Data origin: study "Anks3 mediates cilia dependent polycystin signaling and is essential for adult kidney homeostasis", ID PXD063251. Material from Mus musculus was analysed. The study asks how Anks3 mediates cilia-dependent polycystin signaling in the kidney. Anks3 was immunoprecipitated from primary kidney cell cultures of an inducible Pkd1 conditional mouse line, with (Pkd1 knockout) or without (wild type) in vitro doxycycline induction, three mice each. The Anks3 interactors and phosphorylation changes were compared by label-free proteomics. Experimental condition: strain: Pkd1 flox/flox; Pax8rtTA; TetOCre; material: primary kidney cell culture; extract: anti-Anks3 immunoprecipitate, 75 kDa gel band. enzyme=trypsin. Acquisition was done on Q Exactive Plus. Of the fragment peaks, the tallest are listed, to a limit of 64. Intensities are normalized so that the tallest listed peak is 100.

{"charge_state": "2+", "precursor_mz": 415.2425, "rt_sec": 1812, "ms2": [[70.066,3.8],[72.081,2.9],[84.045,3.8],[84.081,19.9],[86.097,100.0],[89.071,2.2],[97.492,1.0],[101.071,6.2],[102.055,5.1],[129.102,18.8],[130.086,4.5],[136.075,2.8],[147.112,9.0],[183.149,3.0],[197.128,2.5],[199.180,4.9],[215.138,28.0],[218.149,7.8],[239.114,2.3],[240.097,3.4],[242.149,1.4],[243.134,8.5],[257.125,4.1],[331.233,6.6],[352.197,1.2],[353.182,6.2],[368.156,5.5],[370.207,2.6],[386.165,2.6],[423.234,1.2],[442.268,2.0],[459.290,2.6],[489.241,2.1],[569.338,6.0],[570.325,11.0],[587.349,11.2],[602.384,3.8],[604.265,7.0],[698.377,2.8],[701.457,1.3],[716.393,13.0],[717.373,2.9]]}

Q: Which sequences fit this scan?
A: LEQQLAK (firm)

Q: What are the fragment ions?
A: 84.045 imm(E-H2O), 84.081 imm(K-NH3), 86.097 imm(L/I), 101.071 imm(Q), 102.055 imm(E), 129.102 y1-H2O, 130.086 y1-NH3, 147.112 y1, 215.138 a2, 218.149 y2, 242.149 internal QL, 243.134 b2, 257.125 internal QQ, 331.233 y3, 353.182 b3-H2O, 368.156 internal EQQ-H2O, 370.207 internal QQL, 386.165 internal EQQ, 442.268 y4-NH3, 459.290 y4, 570.325 y5-NH3, 587.349 y5, 698.377 y6-H2O, 716.393 y6

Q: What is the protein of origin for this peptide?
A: Coronin-1C (Coro1c, Q9WUM4), residues 465 to 471 (other genes whose proteins hold it: 1).

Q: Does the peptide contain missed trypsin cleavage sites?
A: None.

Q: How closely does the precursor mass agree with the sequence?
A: The calculated m/z is 415.2425, so the error is -0.1 ppm.